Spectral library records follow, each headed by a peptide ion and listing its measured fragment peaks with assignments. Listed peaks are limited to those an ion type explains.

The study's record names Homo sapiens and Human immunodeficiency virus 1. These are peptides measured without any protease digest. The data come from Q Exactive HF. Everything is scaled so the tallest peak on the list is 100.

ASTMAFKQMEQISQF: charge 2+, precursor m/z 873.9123
<pre>
- {166.09, 14%} "y_1"
- {201.12, 7%} "int IS"
- {216.10, 100%} "int SQ"
- {242.11, 19%} "b_3-H2O"
- {258.11, 10%} "int EQ"
- {260.12, 8%} "b_3"
- {276.13, 55%} "y_2-H2O"
- {277.12, 46%} "y_2-NH3"
- {294.14, 28%} "y_2"
- {311.17, 10%} "int QIS-H2O"
- {329.18, 7%} "int QIS"
- {364.15, 28%} "y_3-NH3"
- {373.15, 8%} "b_4-H2O"
- {381.18, 29%} "y_3"
- {389.15, 7%} "int QME"
- {444.19, 10%} "b_5-H2O"
- {462.20, 12%} "b_5"
- {609.27, 11%} "b_6"
- {865.42, 18%} "b_8"
- {996.46, 22%} "b_9"
- {1125.51, 43%} "b_10"
- {1138.55, 9%} "y_9"
- {1236.54, 8%} "b_11-NH3"
- {1253.56, 69%} "b_11"
- {1285.62, 11%} "y_10"
- {1366.65, 39%} "b_12"
- {1453.68, 14%} "b_13"
</pre>
Probability correct: 99%

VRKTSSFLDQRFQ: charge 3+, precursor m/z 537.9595
<pre>
- {120.08, 43%} "b_2-NH3++"
- {130.05, 9%} "y_1-NH3"
- {147.08, 14%} "y_1"
- {450.25, 12%} "y_3"
- {561.28, 11%} "y_4-NH3"
- {578.31, 69%} "y_4"
- {641.37, 10%} "b_6-H2O"
- {693.33, 100%} "y_5"
- {778.46, 59%} "a_7"
- {788.44, 11%} "b_7-H2O"
- {806.42, 38%} "y_6"
- {806.45, 19%} "b_7"
- {891.54, 67%} "a_8"
- {919.53, 9%} "b_8"
- {1034.56, 16%} "b_9"
- {1318.72, 18%} "b_11"
- {1437.80, 8%} "a_12"
- {1465.79, 8%} "b_12"
- {1611.86, 35%} "p"
</pre>
Probability correct: 99%

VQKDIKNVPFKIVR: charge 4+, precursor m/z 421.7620
<pre>
- {120.08, 7%} "imm F"
- {175.12, 8%} "y_1"
- {186.12, 11%} "int NV-CO"
- {211.11, 5%} "b_2-NH3"
- {214.12, 3%} "int NV"
- {228.13, 10%} "b_2"
- {244.13, 7%} "int KD"
- {274.19, 11%} "y_2"
- {342.21, 4%} "int KNV"
- {372.19, 3%} "int QKD"
- {387.27, 31%} "y_3"
- {453.25, 3%} "b_4-H2O"
- {471.26, 30%} "b_4"
- {515.37, 23%} "y_4"
- {662.43, 14%} "y_5"
- {759.49, 100%} "y_6"
- {858.56, 11%} "y_7"
- {925.55, 3%} "b_8"
- {972.60, 25%} "y_8"
- {1083.67, 8%} "y_9-NH3"
- {1100.69, 46%} "y_9"
- {1213.78, 54%} "y_10"
- {1328.80, 13%} "y_11"
- {1439.87, 7%} "y_12-NH3"
- {1456.90, 21%} "y_12"
- {1566.93, 44%} "y_13-H2O"
- {1584.96, 5%} "y_13"
- {1684.02, 9%} "p"
</pre>
Probability correct: 99%

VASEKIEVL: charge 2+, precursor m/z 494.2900
<pre>
- {72.08, 100%} "imm V"
- {84.04, 5%} "imm E-H2O"
- {84.08, 25%} "imm K-NH3"
- {86.10, 58%} "imm L/I"
- {132.10, 36%} "y_1"
- {143.12, 31%} "a_2"
- {171.11, 31%} "b_2"
- {231.17, 7%} "y_2"
- {243.13, 3%} "int IE"
- {258.14, 3%} "b_3"
- {345.18, 3%} "int SEK"
- {458.26, 7%} "int SEKI"
- {470.30, 4%} "int KIEV"
- {601.39, 4%} "y_5"
- {739.40, 5%} "b_7-H2O"
- {757.41, 15%} "b_7"
- {817.47, 11%} "y_7"
- {838.46, 3%} "b_8-H2O"
- {856.47, 3%} "b_8"
- {888.50, 4%} "y_8"
</pre>
Probability correct: 95%

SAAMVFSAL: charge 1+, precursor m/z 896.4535
<pre>
- {203.14, 9%} "y_2"
- {230.11, 33%} "b_3"
- {302.15, 13%} "int AMV"
- {333.16, 15%} "a_4"
- {343.14, 43%} "b_4-H2O"
- {361.15, 86%} "b_4"
- {373.19, 10%} "int AAMV"
- {432.23, 29%} "a_5"
- {437.24, 25%} "y_4"
- {442.21, 81%} "b_5-H2O"
- {460.22, 100%} "b_5"
- {536.31, 15%} "y_5"
- {579.30, 14%} "a_6"
- {589.28, 38%} "b_6-H2O"
- {607.29, 47%} "b_6"
- {676.31, 24%} "b_7-H2O"
- {694.32, 28%} "b_7"
- {747.35, 38%} "b_8-H2O"
- {765.36, 24%} "b_8"
</pre>
Probability correct: 99%